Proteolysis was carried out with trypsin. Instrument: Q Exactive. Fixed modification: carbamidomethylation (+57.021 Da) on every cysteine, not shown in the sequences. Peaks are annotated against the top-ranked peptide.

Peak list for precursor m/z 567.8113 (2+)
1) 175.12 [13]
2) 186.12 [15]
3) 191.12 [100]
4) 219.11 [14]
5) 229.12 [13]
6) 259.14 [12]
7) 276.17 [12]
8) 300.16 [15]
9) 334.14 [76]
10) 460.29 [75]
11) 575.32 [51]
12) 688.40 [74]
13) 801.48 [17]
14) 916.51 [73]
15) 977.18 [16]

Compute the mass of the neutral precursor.
The calculation (m/z − 1.00728) × 2 returns 1133.608 Da.

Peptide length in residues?
Its length is 10 residues.

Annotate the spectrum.
y1 +R (175.12), y2 +T (276.17), y4 +AL (460.29), y5 +D (575.32), y6 +L (688.40), y7 +L (801.48), y8 +D (916.51), b2 +AF (219.11), b3 +D (334.14), y2-NH3 (259.14), a2 (191.12), int(DL) (229.12), int(LDA) (300.16)

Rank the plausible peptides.
AFDLLDALTR (0.99)

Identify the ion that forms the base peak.
The annotation at m/z 191.12 is a2, which stands for the first 2 residues (AF), charge 1+, minus CO.

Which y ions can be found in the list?
y1, y2, y4, y5, y6, y7 and y8.